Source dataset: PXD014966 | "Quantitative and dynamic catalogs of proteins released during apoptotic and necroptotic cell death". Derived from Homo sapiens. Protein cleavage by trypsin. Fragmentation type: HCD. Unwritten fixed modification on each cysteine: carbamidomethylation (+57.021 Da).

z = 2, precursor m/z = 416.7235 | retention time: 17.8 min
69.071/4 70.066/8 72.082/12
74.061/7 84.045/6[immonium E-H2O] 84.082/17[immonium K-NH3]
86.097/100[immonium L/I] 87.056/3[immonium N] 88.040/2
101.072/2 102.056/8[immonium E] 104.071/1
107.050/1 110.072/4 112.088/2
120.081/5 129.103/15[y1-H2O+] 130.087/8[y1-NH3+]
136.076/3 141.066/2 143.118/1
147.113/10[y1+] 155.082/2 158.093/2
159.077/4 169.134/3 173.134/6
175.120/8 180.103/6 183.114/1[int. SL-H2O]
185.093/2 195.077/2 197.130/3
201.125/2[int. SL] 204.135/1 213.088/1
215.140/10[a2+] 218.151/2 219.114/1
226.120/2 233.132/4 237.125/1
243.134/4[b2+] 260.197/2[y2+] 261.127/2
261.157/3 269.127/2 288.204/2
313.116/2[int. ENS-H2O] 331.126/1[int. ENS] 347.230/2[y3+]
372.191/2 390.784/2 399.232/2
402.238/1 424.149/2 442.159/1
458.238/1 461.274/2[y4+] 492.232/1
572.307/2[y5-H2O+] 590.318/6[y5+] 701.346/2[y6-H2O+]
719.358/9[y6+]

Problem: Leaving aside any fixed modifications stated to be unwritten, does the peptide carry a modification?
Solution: Nope.

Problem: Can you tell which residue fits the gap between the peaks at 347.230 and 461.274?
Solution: The residue mass of asparagine (N) is 114.043, which matches the gap of 114.044.

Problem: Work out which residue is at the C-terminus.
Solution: K (lysine).

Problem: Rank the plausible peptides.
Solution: IEENSLK
Posterior probability: 0.98

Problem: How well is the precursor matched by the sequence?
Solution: Against the calculated m/z of 416.7242, the error is -1.6 ppm.